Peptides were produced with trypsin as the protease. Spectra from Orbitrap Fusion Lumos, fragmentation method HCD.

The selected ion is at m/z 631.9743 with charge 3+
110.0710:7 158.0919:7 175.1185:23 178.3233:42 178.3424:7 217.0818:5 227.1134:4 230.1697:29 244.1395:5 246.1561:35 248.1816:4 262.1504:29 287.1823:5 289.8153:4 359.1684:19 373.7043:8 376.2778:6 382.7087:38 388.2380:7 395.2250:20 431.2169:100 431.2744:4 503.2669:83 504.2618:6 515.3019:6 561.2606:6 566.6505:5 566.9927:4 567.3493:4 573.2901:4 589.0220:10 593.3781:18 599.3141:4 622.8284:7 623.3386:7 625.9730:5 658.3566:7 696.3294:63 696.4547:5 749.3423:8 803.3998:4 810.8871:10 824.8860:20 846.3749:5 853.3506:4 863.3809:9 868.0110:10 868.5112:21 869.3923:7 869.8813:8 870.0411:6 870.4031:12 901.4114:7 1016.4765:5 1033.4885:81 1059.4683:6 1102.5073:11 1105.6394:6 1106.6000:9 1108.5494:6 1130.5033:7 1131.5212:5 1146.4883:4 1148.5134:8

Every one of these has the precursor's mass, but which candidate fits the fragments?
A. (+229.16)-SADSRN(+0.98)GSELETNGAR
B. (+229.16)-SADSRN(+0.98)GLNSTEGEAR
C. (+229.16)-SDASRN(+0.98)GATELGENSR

B = (+229.16)-SADSRN(+0.98)GLNSTEGEAR.

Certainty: near certain
Marked peaks: y1-NH3 at 158.0919, y1 at 175.1185, whole tag at 230.1697, int SR at 244.1395, y2 at 246.1561, int DSR at 359.1684, b5 2+ at 373.7043, b2 at 388.2380, b6 2+ at 431.2169, b3 at 503.2669, y5 at 561.2606, b9 2+ at 573.2901, precursor-H2O 3+ at 625.9730, y13 2+ at 696.3294, y7 at 749.3423, b14 2+ at 824.8860, y8 at 863.3809, b7-NH3 at 901.4114, y10 at 1033.4885, y11-H2O at 1130.5033, y11 at 1148.5134